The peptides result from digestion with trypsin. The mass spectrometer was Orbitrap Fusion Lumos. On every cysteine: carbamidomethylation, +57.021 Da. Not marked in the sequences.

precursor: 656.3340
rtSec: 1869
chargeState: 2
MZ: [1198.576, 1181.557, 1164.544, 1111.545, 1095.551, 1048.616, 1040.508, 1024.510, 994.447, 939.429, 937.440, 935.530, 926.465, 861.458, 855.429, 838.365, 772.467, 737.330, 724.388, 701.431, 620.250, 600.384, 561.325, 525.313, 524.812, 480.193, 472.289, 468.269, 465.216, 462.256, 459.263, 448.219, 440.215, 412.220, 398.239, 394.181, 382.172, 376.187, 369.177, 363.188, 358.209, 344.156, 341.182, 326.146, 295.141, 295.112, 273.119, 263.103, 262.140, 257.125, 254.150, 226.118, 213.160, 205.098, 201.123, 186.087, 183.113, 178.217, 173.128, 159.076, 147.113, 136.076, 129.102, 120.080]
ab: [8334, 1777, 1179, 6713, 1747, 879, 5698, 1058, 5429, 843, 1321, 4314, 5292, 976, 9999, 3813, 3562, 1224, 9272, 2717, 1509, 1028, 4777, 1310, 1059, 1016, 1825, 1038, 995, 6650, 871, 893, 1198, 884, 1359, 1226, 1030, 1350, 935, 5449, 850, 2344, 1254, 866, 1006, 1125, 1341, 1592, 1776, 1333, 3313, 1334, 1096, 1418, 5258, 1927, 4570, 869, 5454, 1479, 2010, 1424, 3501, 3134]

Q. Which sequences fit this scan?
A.
- ISANAMYVVTDK, 0.99

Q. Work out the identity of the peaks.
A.
* 147.113 = y1
* 262.140 = y2
* 363.188 = y3
* 462.256 = y4
* 561.325 = y5
* 724.388 = y6
* 855.429 = y7
* 926.465 = y8
* 1040.508 = y9
* 1111.545 = y10
* 1198.576 = y11
* 201.123 = b2
* 129.102 = y1-H2O
* 1181.557 = y11-NH3
* 183.113 = b2-H2O
* 254.150 = b3-H2O
* 369.177 = b4-NH3
* 440.215 = b5-NH3
* 173.128 = a2
* 159.076 = internal SA
* 186.087 = internal AN
* 257.125 = internal ANA
* 273.119 = internal SAN
* 295.112 = internal MY
* 344.156 = internal SANA
* 394.181 = internal MYV
* 465.216 = internal AMYV
* 480.193 = internal NAMY
* 136.076 = immonium Y
Likely co-fragmented peptide: FDIYATKPLSR (2+, m/z 655.86): b2 263.103, b3 376.187, y4 472.289, y5 600.384, y6 701.431, y7 772.467, y8 935.530, y9 1048.616